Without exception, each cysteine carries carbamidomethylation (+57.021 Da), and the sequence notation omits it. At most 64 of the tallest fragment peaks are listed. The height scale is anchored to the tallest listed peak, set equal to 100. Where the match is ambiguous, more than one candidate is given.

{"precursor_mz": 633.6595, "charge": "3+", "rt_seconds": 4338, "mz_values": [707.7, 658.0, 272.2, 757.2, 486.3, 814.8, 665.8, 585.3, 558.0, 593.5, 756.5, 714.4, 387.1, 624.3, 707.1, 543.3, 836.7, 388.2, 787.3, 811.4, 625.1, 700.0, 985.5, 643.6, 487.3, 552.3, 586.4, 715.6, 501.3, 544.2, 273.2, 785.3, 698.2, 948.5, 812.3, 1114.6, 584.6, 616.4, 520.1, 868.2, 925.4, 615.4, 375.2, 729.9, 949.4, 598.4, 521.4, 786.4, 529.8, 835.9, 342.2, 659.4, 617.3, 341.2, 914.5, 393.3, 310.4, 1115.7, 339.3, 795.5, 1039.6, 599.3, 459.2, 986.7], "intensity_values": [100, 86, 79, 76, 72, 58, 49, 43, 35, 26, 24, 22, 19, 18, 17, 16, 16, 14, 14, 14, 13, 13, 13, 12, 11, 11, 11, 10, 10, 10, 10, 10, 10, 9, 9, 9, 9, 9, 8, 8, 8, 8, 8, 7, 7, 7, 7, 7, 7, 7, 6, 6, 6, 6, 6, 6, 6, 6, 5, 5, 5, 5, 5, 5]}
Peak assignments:
- y2, 272.2
- y3, 387.1
- y7²⁺, 393.3
- y4, 486.3
- y4 13C, 487.3
- b5, 501.3
- b11²⁺, 558.0
- y5, 585.3
- y5 13C, 586.4
- b12²⁺, 593.5
- b13²⁺, 658.0
- a7, 659.4
- y13²⁺, 700.0
- b14²⁺, 707.7
- y6, 714.4
- y6 13C, 715.6
- y14²⁺, 756.5
- b15²⁺, 757.2
- y7, 785.3
- b16²⁺, 814.8
- b10, 985.5
- b10 13C, 986.7
- b11, 1114.6
- b11 13C, 1115.7
First choice: AANMLADKGIEAEVVDPR, 99%
PTMs: none
Chemical formula: C80H135N23O28S
Calculated mass: 1897.9568 Da
Share of listed intensity explained: 65%
Source protein: Pyruvate dehydrogenase E1 component beta subunit (HNR31_002865, A0A7W0BZX4)
Species: Thermaerobacillus caldiproteolyticus
Order taken from the database: A1-M4, A6-I10, P17-R18

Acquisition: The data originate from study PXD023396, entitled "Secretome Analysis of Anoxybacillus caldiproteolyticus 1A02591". The specimen is from Thermaerobacillus caldiproteolyticus. The sample: strain: 1A02591; material: culture supernatant (secretome); medium: casein medium (0.3% casein, 0.2% yeast extract, artificial seawater, pH 7.5); time: 12 h growth at 55°C; extract: TCA/acetone precipitated proteins, trypsin digest; genome: JAEILW000000000. Cleavage enzyme: trypsin. Data were collected with CID fragmentation on LTQ Orbitrap Elite. Fragment m/z values are accurate only to about 0.5.